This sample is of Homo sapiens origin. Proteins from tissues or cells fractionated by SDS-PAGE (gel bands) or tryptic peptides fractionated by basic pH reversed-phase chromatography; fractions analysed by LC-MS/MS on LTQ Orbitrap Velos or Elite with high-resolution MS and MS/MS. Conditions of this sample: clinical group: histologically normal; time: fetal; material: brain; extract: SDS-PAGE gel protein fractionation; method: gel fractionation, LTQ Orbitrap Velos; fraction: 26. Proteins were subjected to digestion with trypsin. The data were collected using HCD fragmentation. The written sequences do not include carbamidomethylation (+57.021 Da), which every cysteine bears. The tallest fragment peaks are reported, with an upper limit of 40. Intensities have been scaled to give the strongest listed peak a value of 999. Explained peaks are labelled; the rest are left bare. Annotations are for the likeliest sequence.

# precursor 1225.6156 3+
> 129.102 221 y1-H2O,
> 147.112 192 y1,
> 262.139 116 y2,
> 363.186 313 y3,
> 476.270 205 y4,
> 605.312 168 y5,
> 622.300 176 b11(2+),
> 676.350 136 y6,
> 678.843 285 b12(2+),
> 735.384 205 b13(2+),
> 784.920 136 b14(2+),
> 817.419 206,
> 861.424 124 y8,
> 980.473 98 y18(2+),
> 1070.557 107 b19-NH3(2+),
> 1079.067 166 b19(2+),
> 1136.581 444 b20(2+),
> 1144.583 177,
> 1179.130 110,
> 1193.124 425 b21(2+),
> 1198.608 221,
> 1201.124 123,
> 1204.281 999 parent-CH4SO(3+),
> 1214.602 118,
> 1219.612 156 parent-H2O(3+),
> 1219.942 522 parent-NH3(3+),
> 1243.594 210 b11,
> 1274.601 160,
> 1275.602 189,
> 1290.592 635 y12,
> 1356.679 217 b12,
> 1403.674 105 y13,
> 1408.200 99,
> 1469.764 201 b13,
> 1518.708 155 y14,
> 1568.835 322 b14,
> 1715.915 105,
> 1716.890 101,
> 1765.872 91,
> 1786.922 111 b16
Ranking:
1. MLAEDELRDAVLLVFANKQDLPNAM[Oxidation]NAAEITDK [firm]
Calculated mass: 3673.8331 Da
Error: -2.2 ppm
Measured neutral mass: 3673.825 Da